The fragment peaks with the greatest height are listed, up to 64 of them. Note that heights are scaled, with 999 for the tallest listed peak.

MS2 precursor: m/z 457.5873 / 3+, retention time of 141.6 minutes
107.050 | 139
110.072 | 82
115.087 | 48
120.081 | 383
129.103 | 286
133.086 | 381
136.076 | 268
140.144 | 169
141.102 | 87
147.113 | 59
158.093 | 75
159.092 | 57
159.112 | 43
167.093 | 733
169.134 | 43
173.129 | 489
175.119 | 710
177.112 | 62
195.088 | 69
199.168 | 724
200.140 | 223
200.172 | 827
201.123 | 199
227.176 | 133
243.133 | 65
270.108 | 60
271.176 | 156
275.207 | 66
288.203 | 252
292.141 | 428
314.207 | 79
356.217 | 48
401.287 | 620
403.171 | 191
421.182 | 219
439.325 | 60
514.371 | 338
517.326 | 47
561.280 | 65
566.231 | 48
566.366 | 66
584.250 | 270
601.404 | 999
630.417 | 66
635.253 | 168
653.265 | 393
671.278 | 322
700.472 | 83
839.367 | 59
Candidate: H[Carbamidomethyl]PEYSVSLLLR [80%]; else [Carbamidomethyl]-HPEYSVSLLLR [10%]
Observed mass: 1369.740 Da
Assigned peaks for the first candidate: immonium H = 110.072 | immonium Y = 136.076 | y1-NH3+ = 158.093 | a1+ = 167.093 | int. SL-CO = 173.129 | y1+ = 175.119 | int. SL = 201.123 | int. LL = 227.176 | y2-NH3+ = 271.176 | y2+ = 288.203 | b2+ = 292.141 | int. SLL = 314.207 | y3+ = 401.287 | b3-H2O+ = 403.171 | b3+ = 421.182 | y4+ = 514.371 | b4-H2O+ = 566.231 | b4+ = 584.250 | y5+ = 601.404 | b5-H2O+ = 653.265 | b5+ = 671.278 | y6+ = 700.472 | b7-H2O+ = 839.367

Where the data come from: The sample under study is from Canis lupus familiaris. Conditions of this sample: material: serum; extract: SCX elution 100 mM NH4HCO3. Protein digestion was performed with trypsin. Data acquired on Q Exactive.